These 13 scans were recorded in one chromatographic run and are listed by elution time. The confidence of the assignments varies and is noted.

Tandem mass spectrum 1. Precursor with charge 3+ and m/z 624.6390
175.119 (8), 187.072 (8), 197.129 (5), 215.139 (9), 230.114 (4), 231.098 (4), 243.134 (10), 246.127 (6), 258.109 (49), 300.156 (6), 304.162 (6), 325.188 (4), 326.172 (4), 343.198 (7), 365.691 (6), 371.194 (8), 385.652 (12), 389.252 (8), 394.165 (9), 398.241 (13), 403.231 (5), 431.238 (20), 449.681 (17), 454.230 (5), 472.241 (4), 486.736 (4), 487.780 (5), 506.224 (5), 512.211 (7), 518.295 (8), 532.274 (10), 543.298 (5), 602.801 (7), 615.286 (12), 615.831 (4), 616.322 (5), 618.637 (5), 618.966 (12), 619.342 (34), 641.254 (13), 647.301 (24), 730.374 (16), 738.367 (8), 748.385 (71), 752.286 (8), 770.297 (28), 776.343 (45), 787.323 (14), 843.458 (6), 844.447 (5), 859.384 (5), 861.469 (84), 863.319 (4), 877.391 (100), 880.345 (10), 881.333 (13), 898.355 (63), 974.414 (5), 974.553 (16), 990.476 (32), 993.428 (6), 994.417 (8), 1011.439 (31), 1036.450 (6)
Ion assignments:
m/z 215.139: int(LE-28)
m/z 230.114: int(EQ-28)
m/z 231.098: int(ET)
m/z 243.134: int(LE)
m/z 258.109: int(EQ)
m/z 365.691: y6-18^2
m/z 371.194: int(EQI)
m/z 385.652: b7^2
m/z 389.252: y3
m/z 431.238: y7^2
m/z 449.681: b8^2
m/z 487.780: y8^2
m/z 506.224: b9^2
m/z 512.211: b5
m/z 518.295: y4
m/z 543.298: y9-17^2
m/z 618.637: parent-18^3
m/z 618.966: parent-17^3
m/z 619.342: y5
m/z 641.254: b6
m/z 730.374: y6-18
m/z 738.367: y12^2
m/z 748.385: y6
m/z 752.286: b7-18
m/z 770.297: b7
m/z 843.458: y7-18
m/z 844.447: y7-17
m/z 861.469: y7
m/z 880.345: b8-18
m/z 881.333: b8-17
m/z 898.355: b8
m/z 974.553: y8
m/z 993.428: b9-18
m/z 994.417: b9-17
m/z 1011.439: b9
Peptide matches:
- N[Ammonia-loss]NGKDEEQILETENKK	0.35
- NN[Ammonia-loss]GKDEEQILETENKK	0.35

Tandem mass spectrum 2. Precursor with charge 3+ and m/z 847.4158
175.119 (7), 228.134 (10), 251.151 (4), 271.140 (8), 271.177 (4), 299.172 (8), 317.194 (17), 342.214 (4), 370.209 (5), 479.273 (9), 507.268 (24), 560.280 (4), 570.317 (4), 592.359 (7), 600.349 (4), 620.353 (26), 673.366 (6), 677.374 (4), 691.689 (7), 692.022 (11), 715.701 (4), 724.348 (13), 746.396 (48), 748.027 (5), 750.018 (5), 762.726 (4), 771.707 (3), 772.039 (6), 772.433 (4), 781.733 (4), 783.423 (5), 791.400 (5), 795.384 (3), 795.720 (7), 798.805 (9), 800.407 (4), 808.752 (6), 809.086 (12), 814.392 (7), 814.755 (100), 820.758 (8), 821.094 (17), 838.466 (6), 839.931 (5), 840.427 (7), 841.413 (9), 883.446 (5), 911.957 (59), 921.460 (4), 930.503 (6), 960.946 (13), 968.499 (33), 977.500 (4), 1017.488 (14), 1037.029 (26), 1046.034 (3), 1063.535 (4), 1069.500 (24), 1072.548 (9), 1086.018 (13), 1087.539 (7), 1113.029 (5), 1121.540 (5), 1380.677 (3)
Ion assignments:
m/z 175.119: y1
m/z 228.134: b3
m/z 251.151: int(HL)
m/z 271.140: int(GAAA)
m/z 271.177: a4
m/z 299.172: b4
m/z 317.194: y3
m/z 342.214: a5
m/z 370.209: b5
m/z 479.273: a6
m/z 507.268: b6
m/z 560.280: y5
m/z 592.359: a7
m/z 620.353: b7
m/z 673.366: y6
m/z 677.374: b8
m/z 746.396: b9-18
m/z 771.707: y22^3
m/z 772.039: y22^3 isotope
m/z 772.433: y7
m/z 791.400: y15-98^2
m/z 795.384: y23^3
m/z 795.720: y23^3 isotope
m/z 814.392: y24^3
m/z 814.755: parent-98^3
m/z 839.931: y16-98^2
m/z 840.427: y16-98^2 isotope
m/z 841.413: parent-18^3
m/z 883.446: y17-98^2
m/z 911.957: y18-98^2
m/z 930.503: y9
m/z 960.946: y18^2
m/z 968.499: y19-98^2
m/z 1017.488: y19^2
m/z 1037.029: y20-98^2
m/z 1063.535: b22-98^2
m/z 1072.548: y21-98^2
m/z 1086.018: y20^2
m/z 1113.029: y21-17^2
m/z 1121.540: y21^2
Peptide matches:
- VGAAAHLGSPPREGT[Phospho]ESAVLQDAAR	0.45
- VGAAAHLGSPPREGTES[Phospho]AVLQDAAR	0.10
- VGAAAHLGS[Phospho]PPREGTESAVLQDAAR	0.10

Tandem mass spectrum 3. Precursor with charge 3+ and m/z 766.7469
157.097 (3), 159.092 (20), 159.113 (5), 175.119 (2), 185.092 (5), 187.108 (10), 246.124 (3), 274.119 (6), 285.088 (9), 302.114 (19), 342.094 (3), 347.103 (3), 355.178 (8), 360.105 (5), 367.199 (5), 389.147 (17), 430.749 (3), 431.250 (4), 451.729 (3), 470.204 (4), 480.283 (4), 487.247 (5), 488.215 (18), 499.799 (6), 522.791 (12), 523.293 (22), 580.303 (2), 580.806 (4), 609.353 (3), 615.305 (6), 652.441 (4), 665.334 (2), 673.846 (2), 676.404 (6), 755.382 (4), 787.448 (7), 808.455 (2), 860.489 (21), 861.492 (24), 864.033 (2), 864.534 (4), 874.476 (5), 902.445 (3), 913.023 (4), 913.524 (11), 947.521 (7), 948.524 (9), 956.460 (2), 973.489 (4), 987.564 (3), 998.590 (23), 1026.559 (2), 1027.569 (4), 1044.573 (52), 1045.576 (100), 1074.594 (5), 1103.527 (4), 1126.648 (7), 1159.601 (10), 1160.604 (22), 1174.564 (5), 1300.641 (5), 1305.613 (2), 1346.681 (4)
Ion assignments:
m/z 159.113: y3^2
m/z 187.108: y2-17
m/z 451.729: b9^2
m/z 487.247: b10^2
m/z 499.799: y10^2
m/z 615.305: b13^2
m/z 755.382: b8
m/z 902.445: b9
m/z 956.460: b10-17
m/z 973.489: b10
m/z 998.590: y10
m/z 1126.648: y12
m/z 1300.641: b14
Peptide matches:
- GSRPAASQFAAQGAPGSVVELLGK	0.90
Theoretical neutral mass: 2297.2128 Da; Mass error: +2.6 ppm; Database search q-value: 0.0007; Termini: one end was not made by the enzyme; Residues whose order the peaks leave open: G1-Q8, A11-Q12, P15-L21, L22-K24

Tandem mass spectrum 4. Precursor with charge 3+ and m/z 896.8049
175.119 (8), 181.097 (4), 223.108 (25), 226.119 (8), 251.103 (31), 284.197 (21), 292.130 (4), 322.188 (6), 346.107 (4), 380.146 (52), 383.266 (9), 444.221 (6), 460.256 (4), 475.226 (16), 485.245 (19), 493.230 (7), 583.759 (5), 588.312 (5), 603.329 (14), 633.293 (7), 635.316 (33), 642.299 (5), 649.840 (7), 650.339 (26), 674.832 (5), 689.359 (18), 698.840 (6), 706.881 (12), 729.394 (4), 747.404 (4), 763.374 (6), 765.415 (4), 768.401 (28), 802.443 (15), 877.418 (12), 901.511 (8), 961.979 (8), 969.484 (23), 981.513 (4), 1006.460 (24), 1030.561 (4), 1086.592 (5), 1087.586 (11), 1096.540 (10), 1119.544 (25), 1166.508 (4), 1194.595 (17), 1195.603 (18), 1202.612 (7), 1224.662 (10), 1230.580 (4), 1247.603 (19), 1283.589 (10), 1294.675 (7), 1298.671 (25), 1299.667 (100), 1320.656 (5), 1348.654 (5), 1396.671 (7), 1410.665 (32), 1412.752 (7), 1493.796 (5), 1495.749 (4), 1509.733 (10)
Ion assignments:
m/z 175.119: y1
m/z 181.097: b2-18
m/z 485.245: y9^2
m/z 603.329: y5
m/z 674.832: y13-18^2
m/z 747.404: b8-18
m/z 765.415: b8
m/z 969.484: y9
m/z 1194.595: y11
m/z 1195.603: y11 isotope
m/z 1224.662: b13
m/z 1493.796: b16
Peptide matches:
- TPTPAPLSPPPPAPTAPQPPGDPLMSR isolated at M+1	0.60

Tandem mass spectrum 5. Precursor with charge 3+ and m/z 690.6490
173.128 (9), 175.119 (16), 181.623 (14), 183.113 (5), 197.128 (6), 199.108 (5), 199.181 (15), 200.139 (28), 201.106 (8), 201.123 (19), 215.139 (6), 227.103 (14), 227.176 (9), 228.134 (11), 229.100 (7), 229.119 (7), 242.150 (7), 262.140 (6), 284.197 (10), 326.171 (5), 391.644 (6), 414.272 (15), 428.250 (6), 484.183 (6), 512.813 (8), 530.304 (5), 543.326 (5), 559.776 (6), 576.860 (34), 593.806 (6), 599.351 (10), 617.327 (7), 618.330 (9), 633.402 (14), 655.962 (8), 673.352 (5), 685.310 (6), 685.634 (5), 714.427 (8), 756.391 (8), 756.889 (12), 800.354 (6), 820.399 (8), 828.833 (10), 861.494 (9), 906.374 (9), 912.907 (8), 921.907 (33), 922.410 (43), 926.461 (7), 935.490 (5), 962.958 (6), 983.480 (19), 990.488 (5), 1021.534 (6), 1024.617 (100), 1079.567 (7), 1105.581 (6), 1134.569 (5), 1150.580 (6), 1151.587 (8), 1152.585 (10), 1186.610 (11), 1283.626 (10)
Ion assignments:
m/z 200.139: a2
m/z 228.134: b2
m/z 414.272: y4
m/z 800.354: y16^2
m/z 912.907: y18-18^2
m/z 921.907: y18^2
m/z 922.410: y18^2 isotope
m/z 990.488: y10
Peptide matches:
- NIGWGTDQGIGGFGEEPGIK + a calcium ion in place of two protons (+37.947 Da) (site open)	0.40

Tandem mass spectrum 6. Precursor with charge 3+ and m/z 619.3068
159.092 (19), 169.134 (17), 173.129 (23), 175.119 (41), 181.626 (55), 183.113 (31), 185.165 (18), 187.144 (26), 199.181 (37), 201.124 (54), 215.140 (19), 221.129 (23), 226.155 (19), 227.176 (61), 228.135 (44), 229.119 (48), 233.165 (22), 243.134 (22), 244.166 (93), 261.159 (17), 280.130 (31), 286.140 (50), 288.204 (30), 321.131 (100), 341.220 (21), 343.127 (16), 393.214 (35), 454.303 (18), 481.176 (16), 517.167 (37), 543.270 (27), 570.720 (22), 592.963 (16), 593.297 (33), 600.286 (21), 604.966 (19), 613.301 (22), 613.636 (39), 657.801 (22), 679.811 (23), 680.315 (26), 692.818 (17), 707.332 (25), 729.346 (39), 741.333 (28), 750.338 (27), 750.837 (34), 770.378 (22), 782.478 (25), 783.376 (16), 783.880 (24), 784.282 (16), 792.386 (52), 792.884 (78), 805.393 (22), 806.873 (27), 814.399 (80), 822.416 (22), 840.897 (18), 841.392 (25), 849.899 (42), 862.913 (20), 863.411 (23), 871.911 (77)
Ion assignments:
m/z 175.119: y1
m/z 201.124: a2
m/z 229.119: b2
m/z 286.140: b3
m/z 543.270: y13^3
m/z 613.301: parent-18^3
m/z 613.636: parent-17^3
m/z 657.801: b11-17^2
m/z 729.346: y11^2
m/z 805.393: y13-18^2
m/z 814.399: y13^2
m/z 841.392: b14^2
m/z 862.913: y14-18^2
m/z 863.411: y14-17^2
m/z 871.911: y14^2
Peptide matches:
- LDGIEEM[Oxidation]EREIHRGR	0.35

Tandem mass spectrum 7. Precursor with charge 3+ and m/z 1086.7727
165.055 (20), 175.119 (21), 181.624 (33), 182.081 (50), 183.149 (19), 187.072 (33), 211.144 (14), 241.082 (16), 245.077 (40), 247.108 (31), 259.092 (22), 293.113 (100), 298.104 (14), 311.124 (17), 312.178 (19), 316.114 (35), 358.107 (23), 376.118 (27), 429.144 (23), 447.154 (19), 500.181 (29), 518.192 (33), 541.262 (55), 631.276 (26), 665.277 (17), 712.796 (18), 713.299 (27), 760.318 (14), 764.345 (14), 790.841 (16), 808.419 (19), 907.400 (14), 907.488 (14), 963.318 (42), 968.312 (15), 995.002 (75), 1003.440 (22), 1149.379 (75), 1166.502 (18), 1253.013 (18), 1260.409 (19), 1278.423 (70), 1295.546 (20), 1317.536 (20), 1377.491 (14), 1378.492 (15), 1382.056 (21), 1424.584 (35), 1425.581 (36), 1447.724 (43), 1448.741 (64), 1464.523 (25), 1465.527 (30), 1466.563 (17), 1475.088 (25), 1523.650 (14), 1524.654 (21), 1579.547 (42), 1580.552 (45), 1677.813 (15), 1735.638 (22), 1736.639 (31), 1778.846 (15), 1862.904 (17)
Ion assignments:
m/z 182.081: y1
m/z 187.072: int(EG)
m/z 241.082: int(EE-18)
m/z 245.077: b2
m/z 259.092: int(EE)
m/z 293.113: y2-18
m/z 298.104: int(EGE-18)
m/z 311.124: y2
m/z 316.114: int(EGE)
m/z 358.107: b3-18
m/z 376.118: b3
m/z 429.144: b4-18
m/z 447.154: b4
m/z 500.181: b5-18
m/z 518.192: b5
m/z 631.276: b6
m/z 712.796: b12^2
m/z 713.299: b12^2 isotope
m/z 760.318: b7
m/z 790.841: b14^2
m/z 963.318: y8
m/z 1003.440: b9
m/z 1149.379: y10
m/z 1166.502: b10
m/z 1260.409: y11-18
m/z 1278.423: y11
m/z 1295.546: b11
m/z 1377.491: y12
m/z 1378.492: y12 isotope
m/z 1424.584: b12
m/z 1425.581: b12 isotope
m/z 1464.523: y13
m/z 1465.527: y13 isotope
m/z 1523.650: b13
m/z 1524.654: b13 isotope
m/z 1579.547: y14
m/z 1580.552: y14 isotope
m/z 1735.638: y16
m/z 1736.639: y16 isotope
Peptide matches:
- EDMAALEKDYEEVGVDSVEGEGEEEGEEY + a sodium ion in place of a proton (+21.982 Da) (site open)	0.90

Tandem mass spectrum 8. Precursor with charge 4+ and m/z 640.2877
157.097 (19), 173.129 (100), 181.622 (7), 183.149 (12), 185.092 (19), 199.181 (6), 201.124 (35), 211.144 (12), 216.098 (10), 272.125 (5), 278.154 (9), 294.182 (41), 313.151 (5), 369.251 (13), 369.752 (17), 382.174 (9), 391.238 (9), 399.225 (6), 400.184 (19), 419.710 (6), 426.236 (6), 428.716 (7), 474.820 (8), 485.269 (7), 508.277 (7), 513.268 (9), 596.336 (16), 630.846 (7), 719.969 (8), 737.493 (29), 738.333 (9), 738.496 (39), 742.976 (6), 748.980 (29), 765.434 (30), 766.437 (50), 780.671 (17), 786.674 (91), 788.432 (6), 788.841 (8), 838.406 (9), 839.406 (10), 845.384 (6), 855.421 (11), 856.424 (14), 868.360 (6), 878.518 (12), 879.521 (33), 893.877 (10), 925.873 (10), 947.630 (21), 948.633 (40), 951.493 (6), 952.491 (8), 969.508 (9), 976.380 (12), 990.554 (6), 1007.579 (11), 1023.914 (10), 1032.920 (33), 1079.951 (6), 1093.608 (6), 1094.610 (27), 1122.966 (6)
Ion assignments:
m/z 173.129: a2
m/z 201.124: b2
m/z 294.182: y2
m/z 508.277: y4
m/z 719.969: y19^3
m/z 738.333: y6
m/z 748.980: y20^3
m/z 786.674: y21^3
m/z 788.841: b15^2
m/z 845.384: b16^2
m/z 893.877: y15^2
m/z 1122.966: y20^2
Peptide matches:
- TVLSANADHMAQIEGLMDDVDFK with a calcium ion in place of two protons (+37.947 Da) (unlocalised)	0.40

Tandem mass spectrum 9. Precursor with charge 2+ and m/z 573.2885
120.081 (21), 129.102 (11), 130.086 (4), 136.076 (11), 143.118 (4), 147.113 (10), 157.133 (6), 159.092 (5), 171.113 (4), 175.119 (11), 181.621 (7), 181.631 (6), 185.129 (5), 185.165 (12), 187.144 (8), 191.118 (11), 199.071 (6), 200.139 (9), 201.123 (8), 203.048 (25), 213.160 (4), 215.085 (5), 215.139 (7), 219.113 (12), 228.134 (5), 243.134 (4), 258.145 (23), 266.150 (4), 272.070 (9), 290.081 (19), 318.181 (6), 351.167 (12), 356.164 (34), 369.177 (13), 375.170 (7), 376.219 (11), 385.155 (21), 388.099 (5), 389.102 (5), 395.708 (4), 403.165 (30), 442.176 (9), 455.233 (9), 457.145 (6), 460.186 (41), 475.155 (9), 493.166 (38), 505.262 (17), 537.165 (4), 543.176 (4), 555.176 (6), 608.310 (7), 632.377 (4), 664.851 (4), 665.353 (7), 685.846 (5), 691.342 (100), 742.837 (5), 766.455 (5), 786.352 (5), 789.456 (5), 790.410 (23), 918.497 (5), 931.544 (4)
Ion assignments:
m/z 129.102: y1-18
m/z 130.086: y1-17
m/z 147.113: y1
m/z 159.092: imm W
m/z 200.139: y2-18
m/z 201.123: y2-17
m/z 215.085: a2
m/z 356.164: b3
m/z 376.219: y4
m/z 395.708: y7^2
m/z 455.233: b4
m/z 505.262: y5
m/z 691.342: y6
m/z 790.410: y7
Peptide matches:
- C[Pyro-carbamidomethyl]VLVWEGTAK	0.70

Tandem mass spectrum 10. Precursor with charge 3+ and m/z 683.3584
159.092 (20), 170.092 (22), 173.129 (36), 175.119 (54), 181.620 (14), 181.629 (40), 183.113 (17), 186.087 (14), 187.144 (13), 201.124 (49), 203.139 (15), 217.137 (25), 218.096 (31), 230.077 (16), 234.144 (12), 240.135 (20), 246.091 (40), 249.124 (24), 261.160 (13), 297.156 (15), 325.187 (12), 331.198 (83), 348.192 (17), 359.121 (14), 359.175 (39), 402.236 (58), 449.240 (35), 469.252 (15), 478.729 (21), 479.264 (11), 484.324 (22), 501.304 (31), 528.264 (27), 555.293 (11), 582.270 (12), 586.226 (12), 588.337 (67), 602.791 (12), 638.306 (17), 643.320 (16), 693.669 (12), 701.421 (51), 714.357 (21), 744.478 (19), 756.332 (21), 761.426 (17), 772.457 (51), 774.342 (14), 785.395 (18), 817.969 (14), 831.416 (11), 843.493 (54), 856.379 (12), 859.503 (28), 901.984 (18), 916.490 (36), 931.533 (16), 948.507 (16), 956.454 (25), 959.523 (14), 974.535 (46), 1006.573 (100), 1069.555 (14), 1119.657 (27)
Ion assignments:
m/z 159.092: imm W
m/z 234.144: y2
m/z 331.198: y3
m/z 402.236: y4
m/z 501.304: y5
m/z 586.226: b5-18
m/z 588.337: y6
m/z 701.421: y7
m/z 756.332: b7-18
m/z 772.457: y8
m/z 774.342: b7
m/z 843.493: y9
m/z 956.454: b9-18
m/z 974.535: y10
Peptide matches:
- ESWNSGIISVMAALSVAPSK isolated at M+1	0.99
Theoretical neutral mass: 2046.0456 Da; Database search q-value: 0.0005; Protein: MICOS complex subunit MIC13 (Micos13, G3HCJ0); Location: 83-102; Residues whose order the peaks leave open: E1-I7, I8-V10, S19-K20

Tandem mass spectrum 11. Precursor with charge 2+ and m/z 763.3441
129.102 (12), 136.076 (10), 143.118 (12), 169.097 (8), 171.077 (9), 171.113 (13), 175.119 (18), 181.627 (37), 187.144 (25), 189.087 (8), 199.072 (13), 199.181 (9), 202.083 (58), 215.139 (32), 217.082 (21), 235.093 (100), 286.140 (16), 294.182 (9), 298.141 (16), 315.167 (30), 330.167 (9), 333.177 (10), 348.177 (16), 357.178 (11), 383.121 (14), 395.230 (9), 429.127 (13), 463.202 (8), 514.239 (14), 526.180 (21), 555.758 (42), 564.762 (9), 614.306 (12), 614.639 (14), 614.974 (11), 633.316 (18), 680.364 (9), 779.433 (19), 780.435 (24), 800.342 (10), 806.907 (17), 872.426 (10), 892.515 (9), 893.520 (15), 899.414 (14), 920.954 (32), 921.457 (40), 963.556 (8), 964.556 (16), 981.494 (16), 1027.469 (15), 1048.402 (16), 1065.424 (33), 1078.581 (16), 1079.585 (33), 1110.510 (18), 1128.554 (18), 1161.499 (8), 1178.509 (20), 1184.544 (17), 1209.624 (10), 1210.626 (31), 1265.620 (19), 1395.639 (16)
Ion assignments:
m/z 143.118: a2
m/z 171.113: b2
m/z 217.082: y2-18
m/z 235.093: y2
m/z 330.167: y3-18
m/z 348.177: y3
m/z 357.178: int(NEI)
m/z 1048.402: b9-17
m/z 1065.424: b9
m/z 1178.509: b10
Peptide matches:
- GLFDEEMNEILTD	0.70

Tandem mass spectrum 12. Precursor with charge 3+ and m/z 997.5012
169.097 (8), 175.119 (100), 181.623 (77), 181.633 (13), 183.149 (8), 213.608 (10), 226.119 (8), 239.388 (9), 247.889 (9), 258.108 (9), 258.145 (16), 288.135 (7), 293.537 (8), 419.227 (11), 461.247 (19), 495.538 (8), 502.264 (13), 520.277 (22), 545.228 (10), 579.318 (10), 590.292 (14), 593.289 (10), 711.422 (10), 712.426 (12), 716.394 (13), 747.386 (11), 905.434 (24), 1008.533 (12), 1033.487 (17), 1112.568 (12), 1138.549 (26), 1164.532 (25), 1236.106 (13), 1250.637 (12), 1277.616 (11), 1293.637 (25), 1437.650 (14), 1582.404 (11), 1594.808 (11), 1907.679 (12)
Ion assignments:
m/z 175.119: y1
m/z 288.135: b3-18
m/z 419.227: b4
m/z 461.247: y4
m/z 502.264: b5-18
m/z 520.277: b5
m/z 590.292: y5
m/z 716.394: b7
m/z 905.434: y8
m/z 1033.487: y9
m/z 1164.532: y10
m/z 1236.106: y24^2
m/z 1277.616: y11
Peptide matches:
- ASFITPVPGGVGPMTVAMLMQS[Formyl]TVESAQR	0.25
- ASFITPVPGGVGPMTVAMLMQST[Formyl]VESAQR	0.15

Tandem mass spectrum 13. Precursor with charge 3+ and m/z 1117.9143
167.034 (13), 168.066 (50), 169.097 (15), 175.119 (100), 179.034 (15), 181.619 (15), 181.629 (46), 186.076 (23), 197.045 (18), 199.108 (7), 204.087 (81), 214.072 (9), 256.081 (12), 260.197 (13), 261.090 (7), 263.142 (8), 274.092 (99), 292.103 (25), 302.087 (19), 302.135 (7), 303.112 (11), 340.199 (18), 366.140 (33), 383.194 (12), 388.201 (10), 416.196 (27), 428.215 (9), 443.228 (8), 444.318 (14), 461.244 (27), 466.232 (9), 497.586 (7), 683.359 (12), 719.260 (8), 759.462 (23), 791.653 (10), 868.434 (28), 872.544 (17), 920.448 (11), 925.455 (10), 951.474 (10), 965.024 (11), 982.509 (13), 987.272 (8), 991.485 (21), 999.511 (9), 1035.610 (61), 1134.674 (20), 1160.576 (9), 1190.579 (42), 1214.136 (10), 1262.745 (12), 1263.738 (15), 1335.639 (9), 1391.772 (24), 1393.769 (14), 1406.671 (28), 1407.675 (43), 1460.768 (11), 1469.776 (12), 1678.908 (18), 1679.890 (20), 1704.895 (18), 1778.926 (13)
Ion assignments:
m/z 260.197: y2
m/z 302.135: int(TAE)
m/z 303.112: int(GGGM)
m/z 383.194: int(PAVD)
m/z 388.201: a5
m/z 416.196: b5
m/z 428.215: int(AEQV)
m/z 444.318: y4
m/z 683.359: b8
m/z 759.462: y7
m/z 868.434: b10
m/z 872.544: y8
m/z 925.455: b11
m/z 965.024: y18-17^2
m/z 1035.610: y9
m/z 1134.674: y10
m/z 1214.136: y23^2
m/z 1262.745: y11
m/z 1263.738: y11 isotope
m/z 1335.639: b15
m/z 1391.772: y12
m/z 1406.671: b16
m/z 1407.675: b16 isotope
Peptide matches:
- LGGGMPGLGQGPPTDAPAVDTAEQVYIS[Formyl]SLALLK	0.20
- LGGGMPGLGQGPPTDAPAVDTAEQVYISS[Formyl]LALLK	0.20

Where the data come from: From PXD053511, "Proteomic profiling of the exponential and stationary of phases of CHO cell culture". This one is from Cricetulus griseus. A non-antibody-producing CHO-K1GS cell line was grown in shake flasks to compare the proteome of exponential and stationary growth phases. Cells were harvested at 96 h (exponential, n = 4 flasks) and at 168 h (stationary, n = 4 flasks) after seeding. Sample conditions: strain: CHO-K1GS (non-antibody producing); material: cell pellet; medium: CD FortiCHO with 4 mM L-glutamine; treatment: cycloheximide before harvest; dose: 100 µg/ml for 5 min; time: 96 h (exponential phase). The protein sample was treated with trypsin for digestion. Measured on Orbitrap Eclipse (HCD).